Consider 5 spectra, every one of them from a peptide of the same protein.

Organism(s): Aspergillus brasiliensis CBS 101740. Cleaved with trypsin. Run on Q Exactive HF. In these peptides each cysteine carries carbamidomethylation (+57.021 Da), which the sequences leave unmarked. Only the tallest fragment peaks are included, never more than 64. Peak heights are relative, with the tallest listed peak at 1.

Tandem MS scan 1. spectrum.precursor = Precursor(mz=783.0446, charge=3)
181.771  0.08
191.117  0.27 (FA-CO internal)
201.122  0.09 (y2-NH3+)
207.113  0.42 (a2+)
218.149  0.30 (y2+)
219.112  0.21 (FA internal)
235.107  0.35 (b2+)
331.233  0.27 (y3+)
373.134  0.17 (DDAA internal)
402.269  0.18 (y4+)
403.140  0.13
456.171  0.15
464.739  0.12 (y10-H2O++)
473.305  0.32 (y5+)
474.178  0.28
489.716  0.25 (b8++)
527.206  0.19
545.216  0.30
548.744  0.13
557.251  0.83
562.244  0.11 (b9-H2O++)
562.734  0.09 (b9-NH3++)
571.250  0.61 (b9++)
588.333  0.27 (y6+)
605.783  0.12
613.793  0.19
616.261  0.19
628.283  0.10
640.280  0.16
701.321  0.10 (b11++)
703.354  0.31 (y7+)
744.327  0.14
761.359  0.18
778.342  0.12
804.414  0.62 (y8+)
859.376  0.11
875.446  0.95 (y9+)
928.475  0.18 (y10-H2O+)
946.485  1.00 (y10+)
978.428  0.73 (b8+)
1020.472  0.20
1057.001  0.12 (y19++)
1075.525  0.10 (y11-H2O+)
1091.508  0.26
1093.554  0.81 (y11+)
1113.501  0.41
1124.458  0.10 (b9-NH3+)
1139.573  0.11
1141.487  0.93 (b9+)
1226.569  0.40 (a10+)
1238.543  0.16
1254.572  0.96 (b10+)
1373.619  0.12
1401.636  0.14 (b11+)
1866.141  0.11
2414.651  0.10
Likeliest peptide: YAETQRDNYLFAATDDAAIAK (prob. 99%)

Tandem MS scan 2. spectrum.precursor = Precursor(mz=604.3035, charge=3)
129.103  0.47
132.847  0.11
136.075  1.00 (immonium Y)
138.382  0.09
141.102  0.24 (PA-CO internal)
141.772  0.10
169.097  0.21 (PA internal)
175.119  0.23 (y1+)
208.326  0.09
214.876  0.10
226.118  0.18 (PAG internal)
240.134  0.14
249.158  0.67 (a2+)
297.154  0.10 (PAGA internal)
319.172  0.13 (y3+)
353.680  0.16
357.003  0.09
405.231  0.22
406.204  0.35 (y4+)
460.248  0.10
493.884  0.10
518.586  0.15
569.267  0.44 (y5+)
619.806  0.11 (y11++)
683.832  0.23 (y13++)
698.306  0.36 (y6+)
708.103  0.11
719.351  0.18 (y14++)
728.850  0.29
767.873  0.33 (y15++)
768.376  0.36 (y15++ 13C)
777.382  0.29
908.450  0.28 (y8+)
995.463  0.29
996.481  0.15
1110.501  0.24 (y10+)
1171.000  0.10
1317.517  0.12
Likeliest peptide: LYPAGAKDSPIEYSGSR (prob. 99%)

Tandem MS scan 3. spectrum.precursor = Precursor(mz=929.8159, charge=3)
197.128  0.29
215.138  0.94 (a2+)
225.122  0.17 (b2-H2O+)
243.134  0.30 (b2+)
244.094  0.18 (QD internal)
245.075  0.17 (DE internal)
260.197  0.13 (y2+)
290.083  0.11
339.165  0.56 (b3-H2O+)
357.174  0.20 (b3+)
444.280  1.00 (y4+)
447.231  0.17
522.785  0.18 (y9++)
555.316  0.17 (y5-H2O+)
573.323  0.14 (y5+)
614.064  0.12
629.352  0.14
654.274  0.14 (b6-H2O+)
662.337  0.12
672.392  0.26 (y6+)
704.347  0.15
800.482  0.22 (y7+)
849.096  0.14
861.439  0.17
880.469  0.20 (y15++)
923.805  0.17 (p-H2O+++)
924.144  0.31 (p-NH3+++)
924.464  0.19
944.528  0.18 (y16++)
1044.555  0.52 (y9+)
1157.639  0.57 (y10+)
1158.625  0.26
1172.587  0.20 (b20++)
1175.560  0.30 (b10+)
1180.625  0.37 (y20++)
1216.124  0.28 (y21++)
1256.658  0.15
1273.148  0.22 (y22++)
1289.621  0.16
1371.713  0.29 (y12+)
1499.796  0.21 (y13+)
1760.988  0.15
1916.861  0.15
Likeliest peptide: ELNADEVEKFIQDVLDEKVEPSIK (prob. 99%)

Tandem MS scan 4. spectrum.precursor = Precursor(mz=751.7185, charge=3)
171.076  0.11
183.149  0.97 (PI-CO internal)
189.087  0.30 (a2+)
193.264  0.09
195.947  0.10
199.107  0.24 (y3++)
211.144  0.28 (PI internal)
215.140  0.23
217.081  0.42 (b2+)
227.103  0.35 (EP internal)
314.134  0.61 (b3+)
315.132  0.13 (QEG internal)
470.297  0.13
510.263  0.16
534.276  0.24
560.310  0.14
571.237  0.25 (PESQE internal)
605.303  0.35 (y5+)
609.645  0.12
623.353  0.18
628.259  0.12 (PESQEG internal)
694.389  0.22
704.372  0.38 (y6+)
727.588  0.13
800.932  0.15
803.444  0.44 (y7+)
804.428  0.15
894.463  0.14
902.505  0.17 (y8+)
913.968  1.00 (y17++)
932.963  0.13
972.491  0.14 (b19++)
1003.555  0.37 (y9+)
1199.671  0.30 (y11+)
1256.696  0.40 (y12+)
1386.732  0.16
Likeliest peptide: SEPIPESQEGPVTVVVAHSYK (prob. 99%)
Probably co-isolated: EIGSSM[Oxidation]DKPSSINEAAITSFR, charge 3, m/z 752.70; its peaks: 510.26 [y4+] | 623.35 [y5+] | 694.39 [y6+] | 894.46 [y8+]

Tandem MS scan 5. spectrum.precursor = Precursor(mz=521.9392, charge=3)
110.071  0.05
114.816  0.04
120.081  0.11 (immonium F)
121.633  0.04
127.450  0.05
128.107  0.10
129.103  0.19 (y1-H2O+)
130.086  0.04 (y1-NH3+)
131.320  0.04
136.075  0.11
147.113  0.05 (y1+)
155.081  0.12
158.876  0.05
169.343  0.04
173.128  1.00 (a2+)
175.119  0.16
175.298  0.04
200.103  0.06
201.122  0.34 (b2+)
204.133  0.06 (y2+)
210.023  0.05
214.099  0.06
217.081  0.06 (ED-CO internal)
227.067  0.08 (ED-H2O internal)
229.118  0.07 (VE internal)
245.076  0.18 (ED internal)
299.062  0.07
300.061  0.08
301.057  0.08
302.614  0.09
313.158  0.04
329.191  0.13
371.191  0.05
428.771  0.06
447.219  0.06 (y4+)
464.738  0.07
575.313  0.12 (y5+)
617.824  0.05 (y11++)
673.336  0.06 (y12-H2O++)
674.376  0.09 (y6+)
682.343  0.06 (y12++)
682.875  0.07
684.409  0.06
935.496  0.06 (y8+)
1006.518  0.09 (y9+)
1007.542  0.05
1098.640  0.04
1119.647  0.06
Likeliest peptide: TVEDLANFVKENGK (prob. 99%)

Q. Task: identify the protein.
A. Protein disulfide-isomerase (ASPBRDRAFT_191653, A0A1L9UUR7).

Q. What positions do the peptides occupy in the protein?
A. YAETQRDNYLFAATDDAAIAK (171-191), ELNADEVEKFIQDVLDEKVEPSIK (326-349), SEPIPESQEGPVTVVVAHSYK (350-370), LYPAGAKDSPIEYSGSR (440-456), TVEDLANFVKENGK (457-470).

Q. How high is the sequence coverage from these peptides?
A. 97 of 515 residues (19%).